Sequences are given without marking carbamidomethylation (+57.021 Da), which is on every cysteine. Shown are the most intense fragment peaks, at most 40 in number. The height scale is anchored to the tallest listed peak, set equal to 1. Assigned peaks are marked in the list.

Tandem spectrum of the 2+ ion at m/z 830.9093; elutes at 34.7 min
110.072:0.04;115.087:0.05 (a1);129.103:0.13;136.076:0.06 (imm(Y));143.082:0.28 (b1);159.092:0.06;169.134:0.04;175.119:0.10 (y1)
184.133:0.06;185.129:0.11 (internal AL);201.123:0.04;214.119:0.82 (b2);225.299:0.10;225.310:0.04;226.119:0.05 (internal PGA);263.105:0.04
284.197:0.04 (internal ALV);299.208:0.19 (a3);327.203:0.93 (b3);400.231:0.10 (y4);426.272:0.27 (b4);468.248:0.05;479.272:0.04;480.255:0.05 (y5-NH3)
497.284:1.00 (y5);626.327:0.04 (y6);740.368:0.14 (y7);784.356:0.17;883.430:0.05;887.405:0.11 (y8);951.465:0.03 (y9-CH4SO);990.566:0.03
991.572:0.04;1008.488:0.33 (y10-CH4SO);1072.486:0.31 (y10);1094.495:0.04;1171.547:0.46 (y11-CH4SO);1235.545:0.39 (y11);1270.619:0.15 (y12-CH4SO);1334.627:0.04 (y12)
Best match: [Carbamyl]-VALVYGQM[Oxidation]NEPPGAR [good]
Mods: carbamylation on the N-terminus and oxidation on M8
Bond coverage: 11 of 14
Taxon: Mus musculus
Observed mass: 1659.804 Da

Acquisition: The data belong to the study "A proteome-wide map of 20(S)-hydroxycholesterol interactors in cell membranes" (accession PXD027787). Sampled organism(s): Mus musculus. The sample: strain: NIH3T3; material: cell lysate; extract: biotinylated 20(S)-hydroxycholesterol probe pulldown. Peptides were produced with trypsin as the protease. Acquired with HCD fragmentation.